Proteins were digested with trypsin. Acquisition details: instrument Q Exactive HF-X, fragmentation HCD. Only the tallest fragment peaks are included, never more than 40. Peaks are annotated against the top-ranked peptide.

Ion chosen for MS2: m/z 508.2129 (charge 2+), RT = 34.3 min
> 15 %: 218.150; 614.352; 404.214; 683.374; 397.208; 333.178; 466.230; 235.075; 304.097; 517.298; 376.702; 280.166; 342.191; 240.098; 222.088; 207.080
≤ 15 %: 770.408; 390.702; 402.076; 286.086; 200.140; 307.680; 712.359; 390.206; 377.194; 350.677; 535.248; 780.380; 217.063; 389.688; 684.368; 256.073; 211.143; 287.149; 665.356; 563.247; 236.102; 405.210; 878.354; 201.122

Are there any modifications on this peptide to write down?
Yes, it bears oxidation on M1 and phosphorylation on S3.

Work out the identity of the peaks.
218.150 y2; 333.178 y3; 404.214 y4; 517.298 y5; 614.352 y6; 307.680 y6^2; 235.075 b2; 402.076 b3; 200.140 y2-18; 201.122 y2-17; 683.374 y7-98; 342.191 y7-98^2; 770.408 y8-98; 217.063 b2-18; 304.097 b3-98; 207.080 a2; 211.143 int. PL; 397.208 int. PLAD

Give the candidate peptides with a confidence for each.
{"M[Oxidation]SS[Phospho]PLADAK": 0.99}

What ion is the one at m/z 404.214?
m/z 404.214 is identified as y4, representing the last 4 residues (ADAK), charge 1+.